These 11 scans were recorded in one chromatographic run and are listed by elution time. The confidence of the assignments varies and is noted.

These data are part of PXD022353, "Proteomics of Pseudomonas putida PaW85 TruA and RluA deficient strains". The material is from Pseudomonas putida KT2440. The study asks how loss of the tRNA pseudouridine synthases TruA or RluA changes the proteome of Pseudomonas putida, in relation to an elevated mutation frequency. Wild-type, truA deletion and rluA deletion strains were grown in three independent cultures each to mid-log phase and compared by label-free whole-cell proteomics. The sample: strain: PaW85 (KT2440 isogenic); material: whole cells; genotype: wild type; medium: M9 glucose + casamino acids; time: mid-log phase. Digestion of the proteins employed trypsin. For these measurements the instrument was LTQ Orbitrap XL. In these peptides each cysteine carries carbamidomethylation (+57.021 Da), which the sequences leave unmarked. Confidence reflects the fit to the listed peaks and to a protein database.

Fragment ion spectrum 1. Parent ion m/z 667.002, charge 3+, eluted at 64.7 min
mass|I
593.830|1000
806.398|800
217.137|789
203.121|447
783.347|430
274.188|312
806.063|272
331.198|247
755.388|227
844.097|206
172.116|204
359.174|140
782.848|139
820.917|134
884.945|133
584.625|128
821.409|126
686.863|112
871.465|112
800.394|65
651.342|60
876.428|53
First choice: MVQMHAN(+0.98)QREEIKEVR
Match confidence: good, 90%
Cleavages seen: 7 of 15 | Stretches of unproven order: M1-V2, Q8-E14, V15-R16
Peak annotations:
- 203.121: a2
- 274.188: y2
- 359.174: b3
- 593.830: y9²⁺
- 651.342: y10²⁺
- 686.863: y11²⁺
- 755.388: y12²⁺
- 820.917: y13²⁺
- 876.428: y14-NH3²⁺
- 884.945: y14²⁺

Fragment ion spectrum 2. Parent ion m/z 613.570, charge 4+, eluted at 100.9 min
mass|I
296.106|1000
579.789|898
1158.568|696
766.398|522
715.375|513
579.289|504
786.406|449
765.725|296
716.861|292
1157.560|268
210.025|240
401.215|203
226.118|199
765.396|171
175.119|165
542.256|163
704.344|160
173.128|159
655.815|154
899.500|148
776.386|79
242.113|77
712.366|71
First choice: GVSIHRQDCASVLQLAGKEPER selected as M+1
Match confidence: good, 90%
Cleavages seen: 8 of 21 | Stretches of unproven order: G1-V2, S3-V12, G17-E19, P20-E21
Peak annotations:
- 175.119: y1
- 226.118: b3-H2O
- 401.215: y3
- 655.815: b12²⁺
- 712.366: b13²⁺
- 715.375: y6
- 765.396: y20³⁺
- 765.725: y20³⁺+i
- 776.386: b14²⁺
- 786.406: y7
- 899.500: y8

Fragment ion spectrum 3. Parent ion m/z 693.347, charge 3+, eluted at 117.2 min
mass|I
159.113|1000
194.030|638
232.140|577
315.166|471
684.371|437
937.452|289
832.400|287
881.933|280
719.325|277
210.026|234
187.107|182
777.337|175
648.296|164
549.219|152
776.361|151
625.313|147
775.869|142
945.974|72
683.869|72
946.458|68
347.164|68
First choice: SVQVILHADHSLEVSDDGR selected as M+1
Match confidence: firm, 99%
Cleavages seen: 10 of 18 | Stretches of unproven order: S1-V2, H7-L12, S15-D16, G18-R19
Peak annotations:
- 159.113: a2
- 187.107: b2
- 232.140: y2
- 315.166: b3
- 347.164: y3
- 549.219: y5
- 648.296: y6
- 719.325: y13²⁺
- 775.869: y14²⁺
- 777.337: y7
- 832.400: y15²⁺
- 881.933: y16²⁺
- 937.452: y17-NH3²⁺
- 945.974: y17²⁺

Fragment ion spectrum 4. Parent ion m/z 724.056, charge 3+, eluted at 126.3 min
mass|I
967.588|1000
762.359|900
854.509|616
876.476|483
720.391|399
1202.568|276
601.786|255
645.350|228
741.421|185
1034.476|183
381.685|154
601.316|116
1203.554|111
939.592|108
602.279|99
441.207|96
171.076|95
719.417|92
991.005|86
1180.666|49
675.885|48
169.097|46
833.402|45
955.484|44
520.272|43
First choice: GSVVRLEIIPASNAPSDQTSK selected as M+1
Match confidence: good, 90%
Cleavages seen: 6 of 20 | Stretches of unproven order: G1-E7, P10-A11, S12-N13, P15-K21
Peak annotations:
- 169.097: internal-PA
- 381.685: y7²⁺
- 441.207: internal-PASNA
- 601.786: y12²⁺
- 741.421: b7
- 762.359: y7
- 833.402: y8
- 854.509: b8
- 939.592: a9
- 967.588: b9
- 1034.476: y10
- 1202.568: y12

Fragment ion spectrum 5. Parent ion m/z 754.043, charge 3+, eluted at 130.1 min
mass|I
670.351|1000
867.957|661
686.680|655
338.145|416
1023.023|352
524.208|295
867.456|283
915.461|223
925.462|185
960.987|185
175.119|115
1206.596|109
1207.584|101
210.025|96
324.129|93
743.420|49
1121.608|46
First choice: AEHADPFAVLGPHGDGAGGQVVR selected as M+3
Match confidence: good, 90%
Cleavages seen: 6 of 22 | Stretches of unproven order: A1-H3, A4-D5, P6-L10, G11-H13, G14-D15, G16-V22
Peak annotations:
- 175.119: y1
- 324.129: internal-HAD
- 338.145: b3
- 524.208: b5
- 743.420: y8
- 867.456: y18²⁺
- 867.957: y18²⁺+i
- 915.461: y10
- 1206.596: y13

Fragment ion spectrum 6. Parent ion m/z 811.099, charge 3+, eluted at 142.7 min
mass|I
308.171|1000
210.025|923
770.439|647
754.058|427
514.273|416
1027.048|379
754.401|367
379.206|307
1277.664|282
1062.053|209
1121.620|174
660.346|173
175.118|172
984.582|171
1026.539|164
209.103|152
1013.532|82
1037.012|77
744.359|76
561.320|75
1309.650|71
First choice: VAHAGGPLGAYSEVHTLPEANLVK selected as M+1
Match confidence: tentative, 60%
Peak annotations:
- 209.103: internal-AH
- 308.171: b3
- 379.206: b4
- 561.320: y10²⁺
- 754.058: y22³⁺
- 770.439: y7
- 984.582: y9
- 1026.539: y20²⁺
- 1027.048: y20²⁺+i
- 1062.053: y21²⁺
- 1121.620: y10
- 1309.650: b14

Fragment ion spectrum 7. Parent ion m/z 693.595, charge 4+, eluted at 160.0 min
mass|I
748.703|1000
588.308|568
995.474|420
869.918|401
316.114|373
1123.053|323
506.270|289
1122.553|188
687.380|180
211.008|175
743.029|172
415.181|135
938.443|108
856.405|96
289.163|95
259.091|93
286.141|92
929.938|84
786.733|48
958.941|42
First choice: VGEELPGTLHPCEVMIANHVGIENR
Match confidence: good, 90%
Cleavages seen: 8 of 24 | Stretches of unproven order: V1-E3, P6-L9, P11-H19, G21-E23, N24-R25
Peak annotations:
- 259.091: internal-EE
- 286.141: b3
- 289.163: y2
- 316.114: internal-GEE
- 415.181: b4
- 506.270: internal-PGTLH
- 588.308: y5
- 687.380: y6
- 748.703: y20³⁺
- 869.918: y15²⁺
- 929.938: y16-NH3²⁺
- 938.443: y16²⁺
- 1122.553: y20²⁺
- 1123.053: y20²⁺+i

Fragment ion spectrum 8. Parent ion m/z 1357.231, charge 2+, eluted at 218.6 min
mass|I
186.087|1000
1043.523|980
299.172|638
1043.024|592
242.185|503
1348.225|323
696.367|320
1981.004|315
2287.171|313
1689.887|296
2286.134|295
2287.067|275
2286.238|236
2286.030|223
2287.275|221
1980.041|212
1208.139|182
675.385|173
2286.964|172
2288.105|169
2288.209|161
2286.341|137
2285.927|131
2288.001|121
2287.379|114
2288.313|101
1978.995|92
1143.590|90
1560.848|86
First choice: GQIKPGDTLIEATSGNTGIALAMAAAIK selected as M+1
Match confidence: good, 90%
Cleavages seen: 7 of 27 | Stretches of unproven order: G1-Q2, P5-D7, T8-I10, A12-L21, A22-K28
Peak annotations:
- 186.087: b2
- 242.185: y2-H2O
- 299.172: b3
- 675.385: y7
- 696.367: b7
- 1143.590: y24²⁺
- 1348.225: prec-NH3²⁺
- 1560.848: y17
- 1689.887: y18

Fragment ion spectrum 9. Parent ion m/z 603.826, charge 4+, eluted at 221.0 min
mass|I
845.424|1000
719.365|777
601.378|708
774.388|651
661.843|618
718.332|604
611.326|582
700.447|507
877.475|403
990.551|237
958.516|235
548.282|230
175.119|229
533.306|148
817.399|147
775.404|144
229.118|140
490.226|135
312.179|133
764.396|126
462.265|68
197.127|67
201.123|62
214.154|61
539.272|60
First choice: QIVFTHGATSALNLLAYGLEHR selected as M+1
Match confidence: fair, 75%
Other contenders: QVIFTHGATSALNLLAYGLEHR selected as M+1 (speculative, 15%)
Peak annotations for the first candidate:
- 175.119: y1
- 214.154: a2
- 312.179: y2
- 548.282: b11-H2O²⁺
- 611.326: y5
- 661.843: b13-H2O²⁺
- 774.388: y6
- 845.424: y7
- 958.516: y8

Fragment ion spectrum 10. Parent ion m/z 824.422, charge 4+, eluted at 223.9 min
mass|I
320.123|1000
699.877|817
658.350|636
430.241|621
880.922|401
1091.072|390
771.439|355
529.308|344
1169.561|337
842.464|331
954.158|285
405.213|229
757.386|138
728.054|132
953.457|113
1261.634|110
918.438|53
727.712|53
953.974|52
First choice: FGDLPGTAVHFFDASTHPLGQAALAIEVPSAR selected as M+2
Match confidence: good, 90%
Cleavages seen: 8 of 31 | Stretches of unproven order: F1-D3, P5-A23, P29-R32
Peak annotations:
- 320.123: b3
- 430.241: y4
- 529.308: y5
- 658.350: y6
- 771.439: y7
- 842.464: y8
- 954.158: y28³⁺
- 1169.561: b23²⁺
- 1261.634: b25²⁺

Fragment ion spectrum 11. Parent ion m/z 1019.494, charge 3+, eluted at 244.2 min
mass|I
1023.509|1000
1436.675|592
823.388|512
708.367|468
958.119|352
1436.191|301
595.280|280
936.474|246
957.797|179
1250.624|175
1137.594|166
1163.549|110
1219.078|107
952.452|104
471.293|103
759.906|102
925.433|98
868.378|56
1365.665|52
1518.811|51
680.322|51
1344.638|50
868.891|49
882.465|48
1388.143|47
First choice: ALPSSFQ(+0.98)GAFLHSAEFDNLSIDLGTFDR
Match confidence: speculative, 20%
Other contenders: ALPSSFQ(+0.98)GAFLHSAEFDNLSLDLGTFDR (speculative, 20%); ALPSSFQGAFLHSAEFDNLSIDLGTFDR selected as M+1 (speculative, 10%)
Peak annotations for the first candidate:
- 595.280: y5
- 708.367: y6
- 823.388: y7
- 936.474: y8
- 958.119: y26³⁺
- 1023.509: y9
- 1219.078: y22-NH3²⁺
- 1250.624: y11
- 1344.638: b13
- 1365.665: y12
- 1388.143: y25²⁺
- 1436.675: y26²⁺